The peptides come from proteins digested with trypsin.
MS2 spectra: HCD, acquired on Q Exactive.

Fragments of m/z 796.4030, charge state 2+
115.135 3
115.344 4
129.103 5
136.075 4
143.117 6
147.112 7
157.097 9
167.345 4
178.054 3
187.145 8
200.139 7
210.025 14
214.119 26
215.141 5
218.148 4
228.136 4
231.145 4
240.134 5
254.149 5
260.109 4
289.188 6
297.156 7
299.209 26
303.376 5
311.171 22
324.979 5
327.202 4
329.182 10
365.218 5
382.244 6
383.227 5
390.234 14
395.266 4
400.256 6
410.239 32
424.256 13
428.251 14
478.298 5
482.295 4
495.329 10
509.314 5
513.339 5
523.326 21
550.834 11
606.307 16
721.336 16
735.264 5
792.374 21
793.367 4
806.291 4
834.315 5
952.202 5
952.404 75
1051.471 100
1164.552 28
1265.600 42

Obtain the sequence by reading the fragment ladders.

The precursor at m/z 796.4030, charge 2+, has a neutral mass of 1590.791 Da.

For the y series, read from the C-terminus and start from water plus a proton (19.018):
y1 147.112: +128.094 = K
y2 218.148: +71.036 = A
y3 289.188: +71.040 = A
y4 390.234: +101.046 = T
y6 606.307: +216.073 = maybe D + T, or E + S; order not shown
y7 721.336: +115.029 = D
y8 792.374: +71.038 = A
y9 952.404: +160.030 = C(+57.02)
y10 1051.471: +99.067 = V
y11 1164.552: +113.081 = L/I
y12 1265.600: +101.048 = T
Difference between MH+ and the last y ion: 326.20 = a stretch of undetermined residues

b series, N-terminal residue first, counted from a proton (1.007):
b? 157.097: +156.090 = maybe R, or G + V; order not shown
b? 214.119: +57.022 = G
b? 327.202: +113.083 = L/I
b? 428.251: +101.049 = T

Result: <gap 156.090>GLTLVC(+57.02)AD<gap 216.073>TAAK, incomplete where a mass is shown. L = Leu or Ile.

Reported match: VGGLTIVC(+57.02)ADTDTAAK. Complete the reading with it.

VG weighs 156.090, for the gap of 156.090.
TD weighs 216.075, for the gap of 216.073.
Calculated mass 1590.792 Da; observed 1590.791 Da.

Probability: 0.99
Explained peaks: 129.103: a2; 147.112: y1; 157.097: b2; 200.139: y2-H2O; 214.119: b3; 218.148: y2; 228.136: int. GGL; 289.188: y3; 299.209: a4; 327.202: b4; 329.182: int. GGLT; 390.234: y4; 400.256: a5; 410.239: b5-H2O; 428.251: b5; 523.326: b6-H2O; 606.307: y6; 721.336: y7; 792.374: y8; 952.404: y9; 1051.471: y10; 1164.552: y11; 1265.600: y12